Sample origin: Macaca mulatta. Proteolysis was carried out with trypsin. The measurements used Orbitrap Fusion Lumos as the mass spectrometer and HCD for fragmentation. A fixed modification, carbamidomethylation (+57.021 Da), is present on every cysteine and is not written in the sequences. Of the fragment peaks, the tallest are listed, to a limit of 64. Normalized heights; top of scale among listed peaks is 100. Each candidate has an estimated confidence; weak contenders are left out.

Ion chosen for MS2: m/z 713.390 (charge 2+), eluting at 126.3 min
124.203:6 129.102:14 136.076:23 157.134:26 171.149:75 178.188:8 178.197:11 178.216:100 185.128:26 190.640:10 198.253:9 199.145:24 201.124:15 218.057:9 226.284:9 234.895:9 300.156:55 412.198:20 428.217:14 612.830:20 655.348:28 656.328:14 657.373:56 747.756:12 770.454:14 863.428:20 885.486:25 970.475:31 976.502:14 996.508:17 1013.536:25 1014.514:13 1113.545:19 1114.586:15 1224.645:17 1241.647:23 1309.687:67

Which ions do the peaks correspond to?
657.373: y5, 770.454: y6, 885.486: y7, 1013.536: y8, 1241.647: y10, 185.128: b2, 300.156: b3, 656.328: b6, 129.102: y1-H2O, 996.508: y8-NH3, 1224.645: y10-NH3, 157.134: a2, 412.198: PWQ internal

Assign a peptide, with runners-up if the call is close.
  ALDLQDLPWQVK [confident, 99%]

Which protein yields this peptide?
Vitamin K-dependent protein Z (EGK_09477, G7NJN3), residues 206 to 217.

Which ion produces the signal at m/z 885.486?
m/z 885.486 corresponds to y7, i.e. the last 7 residues (DLPWQVK), charge 1+.

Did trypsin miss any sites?
None were missed.